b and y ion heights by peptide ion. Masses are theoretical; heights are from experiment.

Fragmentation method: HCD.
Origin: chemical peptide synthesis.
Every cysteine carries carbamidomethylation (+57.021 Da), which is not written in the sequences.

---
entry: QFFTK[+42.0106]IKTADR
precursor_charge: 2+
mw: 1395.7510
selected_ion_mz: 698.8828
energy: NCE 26
moz: [561.319, 1121.631, 590.326, 703.410, 974.563, 462.231, 175.119, 634.854, 873.515, 423.203, 276.134, 487.785, 1222.647, 361.183, 437.261, 694.356, 807.440, 524.250]
intensity: [100, 84, 77, 71, 66, 60, 48, 38, 27, 23, 22, 21, 12, 11, 11, 10, 9, 8]
assignment: ["y9^2", "y9", "y5", "y6", "y8", "y4", "y1", "y10^2", "y7", "b3", "b2", "y8^2", "b10", "y3", "y7^2", "b5", "b6", "b4"]

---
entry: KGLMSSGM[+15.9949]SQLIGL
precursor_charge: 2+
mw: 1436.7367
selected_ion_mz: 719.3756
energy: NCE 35
moz: [1023.460, 1136.544, 808.369, 568.776, 448.204, 189.123, 404.688, 512.234, 302.207, 132.102, 895.401, 661.334, 430.248, 299.208, 604.312, 517.280, 186.124]
intensity: [100, 68, 61, 32, 31, 27, 25, 24, 20, 18, 18, 15, 11, 7, 7, 5, 2]
assignment: ["b10", "b11", "b8", "b11^2", "b9^2", "y2", "b8^2", "b10^2", "y3", "y1", "b9", "b7", "b4", "b3", "b6", "b5", "b2"]

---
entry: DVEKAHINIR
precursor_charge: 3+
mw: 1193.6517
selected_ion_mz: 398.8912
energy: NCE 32
moz: [515.330, 402.246, 723.426, 326.698, 490.785, 652.389, 426.264, 362.217, 175.119, 215.103, 288.203, 680.336, 540.320, 543.277, 340.672, 344.145, 851.521, 258.169, 454.235, 472.240]
intensity: [100, 91, 75, 74, 63, 63, 52, 42, 34, 20, 15, 8, 6, 4, 3, 2, 2, 1, 1, 1]
assignment: ["y4", "y3", "y6", "y5^2", "y8^2", "y5", "y7^2", "y6^2", "y1", "b2", "y2", "b6", "y9^2", "b5", "b6^2", "b3", "y7", "y4^2", "b8^2", "b4"]

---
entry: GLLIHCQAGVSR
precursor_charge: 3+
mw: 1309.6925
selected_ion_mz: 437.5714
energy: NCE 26
moz: [457.717, 570.801, 514.259, 777.367, 418.241, 489.278, 171.113, 914.426, 617.337, 175.119, 361.219, 262.151, 284.197, 389.187, 822.429]
intensity: [100, 78, 45, 38, 28, 20, 16, 16, 10, 9, 9, 8, 5, 2, 2]
assignment: ["y8^2", "y10^2", "y9^2", "y7", "y4", "y5", "b2", "y8", "y6", "y1", "y3", "y2", "b3", "y7^2", "b7"]

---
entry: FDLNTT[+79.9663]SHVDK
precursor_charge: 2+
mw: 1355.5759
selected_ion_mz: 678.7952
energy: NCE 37
moz: [263.103, 262.140, 585.299, 498.267, 147.113, 361.208, 376.187, 605.261, 1094.488, 981.404, 547.748]
intensity: [100, 44, 44, 29, 27, 27, 16, 13, 11, 10, 5]
assignment: ["b2", "y2", "y5", "y4", "y1", "y3", "b3", "y10^2", "y9", "y8", "y9^2"]

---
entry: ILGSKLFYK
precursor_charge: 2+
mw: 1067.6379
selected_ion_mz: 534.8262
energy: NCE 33
moz: [842.477, 478.284, 955.561, 227.175, 457.245, 147.113, 421.742, 570.329, 310.176, 785.456, 698.424, 499.324, 759.476, 284.197, 393.231, 922.540, 612.408]
intensity: [100, 36, 36, 16, 15, 14, 14, 11, 8, 8, 5, 4, 3, 2, 2, 2, 1]
assignment: ["y7", "y8^2", "y8", "b2", "y3", "y1", "y7^2", "y4", "y2", "y6", "y5", "b5", "b7", "b3", "y6^2", "b8", "b6"]

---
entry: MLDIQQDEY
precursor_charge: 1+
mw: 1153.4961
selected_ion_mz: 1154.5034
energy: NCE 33
moz: [360.159, 245.132, 473.243, 601.301, 182.081, 554.209, 729.360, 682.268, 844.387]
intensity: [100, 18, 13, 7, 4, 4, 3, 2, 1]
assignment: ["b3", "b2", "b4", "b5", "y1", "y4", "b6", "y5", "b7"]

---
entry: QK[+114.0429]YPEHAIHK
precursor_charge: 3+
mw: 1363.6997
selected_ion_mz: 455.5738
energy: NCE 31
moz: [416.227, 468.293, 497.759, 147.113, 605.352, 831.447, 284.172, 303.180, 397.256, 609.804, 734.394, 534.267, 994.510, 371.204, 449.214, 618.828, 760.362]
intensity: [100, 87, 73, 65, 65, 56, 53, 47, 30, 24, 18, 17, 13, 9, 6, 6, 5]
assignment: ["y7^2", "y4", "y8^2", "y1", "y5", "y7", "y2", "y5^2", "y3", "b9^2", "y6", "b3", "y8", "b2", "b6^2", "y9^2", "b5"]

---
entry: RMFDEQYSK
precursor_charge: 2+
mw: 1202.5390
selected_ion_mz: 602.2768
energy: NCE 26
moz: [970.409, 807.345, 550.244, 1057.441, 234.145, 147.113, 654.309, 679.287, 397.208, 525.267, 485.708]
intensity: [100, 99, 79, 73, 69, 57, 40, 37, 25, 19, 13]
assignment: ["b7", "b6", "b4", "b8", "y2", "y1", "y5", "b5", "y3", "y4", "b7^2"]